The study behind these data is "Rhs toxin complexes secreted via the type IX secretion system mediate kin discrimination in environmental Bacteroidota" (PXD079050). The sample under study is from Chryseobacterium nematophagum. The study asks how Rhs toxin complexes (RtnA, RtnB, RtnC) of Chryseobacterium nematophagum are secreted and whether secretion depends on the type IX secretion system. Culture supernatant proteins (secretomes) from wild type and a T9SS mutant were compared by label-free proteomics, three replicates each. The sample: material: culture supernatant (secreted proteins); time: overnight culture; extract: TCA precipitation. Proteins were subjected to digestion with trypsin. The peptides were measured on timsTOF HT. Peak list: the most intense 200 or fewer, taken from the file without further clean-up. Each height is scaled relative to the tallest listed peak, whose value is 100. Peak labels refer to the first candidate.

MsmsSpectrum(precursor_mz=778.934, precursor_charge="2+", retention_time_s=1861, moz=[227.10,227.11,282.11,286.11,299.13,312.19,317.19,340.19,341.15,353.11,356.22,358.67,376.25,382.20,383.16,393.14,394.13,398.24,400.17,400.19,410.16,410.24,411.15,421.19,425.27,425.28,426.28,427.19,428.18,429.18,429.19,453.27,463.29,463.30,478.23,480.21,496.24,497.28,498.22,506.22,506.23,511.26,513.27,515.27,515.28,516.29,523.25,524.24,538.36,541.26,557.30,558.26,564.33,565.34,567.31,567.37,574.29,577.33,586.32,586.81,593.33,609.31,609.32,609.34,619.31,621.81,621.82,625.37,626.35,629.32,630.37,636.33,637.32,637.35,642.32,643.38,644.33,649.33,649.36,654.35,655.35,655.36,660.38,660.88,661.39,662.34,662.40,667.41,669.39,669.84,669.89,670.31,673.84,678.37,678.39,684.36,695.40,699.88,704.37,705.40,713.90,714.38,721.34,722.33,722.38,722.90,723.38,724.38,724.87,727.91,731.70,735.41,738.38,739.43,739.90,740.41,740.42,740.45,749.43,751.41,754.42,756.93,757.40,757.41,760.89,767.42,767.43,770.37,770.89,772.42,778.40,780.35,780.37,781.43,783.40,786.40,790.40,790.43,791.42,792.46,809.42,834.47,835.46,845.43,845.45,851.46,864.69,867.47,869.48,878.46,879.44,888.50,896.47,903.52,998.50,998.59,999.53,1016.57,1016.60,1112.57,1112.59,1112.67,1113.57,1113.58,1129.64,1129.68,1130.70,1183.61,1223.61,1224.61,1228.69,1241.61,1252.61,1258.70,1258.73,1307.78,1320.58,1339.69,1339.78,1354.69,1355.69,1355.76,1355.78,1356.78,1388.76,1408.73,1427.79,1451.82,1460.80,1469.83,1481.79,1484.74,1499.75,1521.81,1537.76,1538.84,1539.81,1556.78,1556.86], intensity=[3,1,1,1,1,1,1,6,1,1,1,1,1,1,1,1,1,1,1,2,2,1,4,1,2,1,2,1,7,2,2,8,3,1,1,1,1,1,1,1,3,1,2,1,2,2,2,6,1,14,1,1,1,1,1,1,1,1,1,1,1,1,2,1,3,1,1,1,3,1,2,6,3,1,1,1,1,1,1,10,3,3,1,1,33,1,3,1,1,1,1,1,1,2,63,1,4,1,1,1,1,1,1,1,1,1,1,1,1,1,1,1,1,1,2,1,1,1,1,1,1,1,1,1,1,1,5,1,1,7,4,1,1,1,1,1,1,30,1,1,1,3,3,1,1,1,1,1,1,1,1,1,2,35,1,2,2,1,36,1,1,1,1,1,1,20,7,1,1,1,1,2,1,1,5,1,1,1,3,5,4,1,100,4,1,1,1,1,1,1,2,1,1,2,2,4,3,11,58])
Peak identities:
376.25: y3
463.29: y4
564.33: y5
661.39: y6
790.43: y7
903.52: y8
1016.60: y9
1129.68: y10
565.34: y10++
1258.73: y11
1355.78: y12
678.39: y12++
1469.83: y13
735.41: y13++
299.13: b3
428.18: b4
541.26: b5
654.35: b6
767.43: b7
896.47: b8
643.38: y6-H2O
772.42: y7-H2O
998.59: y9-H2O
1112.67: y10-NH3
669.39: y12-H2O++
669.89: y12-NH3++
1451.82: y13-H2O
282.11: b3-NH3
410.16: b4-H2O
411.15: b4-NH3
523.25: b5-H2O
524.24: b5-NH3
749.43: b7-H2O
878.46: b8-H2O
400.19: a4
513.27: a5
626.35: a6
739.43: a7
1556.86: parent
227.10: int(PE)
340.19: int(PEL)
341.15: int(NPE)
356.22: int(ELL)
453.27: int(PELL)
515.28: int(PTSTK)
695.40: int(PELLIE)
429.18: b4 13C
429.19: b4 13C
655.35: b6 13C
655.36: b6 13C
1356.78: y12 13C
Assignment: SNPELLIEPTSTKK
Assignment confidence: 99%
Chemical formula: C68H117N17O24
Intensity explained: 74%
Bond coverage: 11 of 13
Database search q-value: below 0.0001
Measured neutral mass: 1555.853 Da
Residues the ladder does not order: T12-K14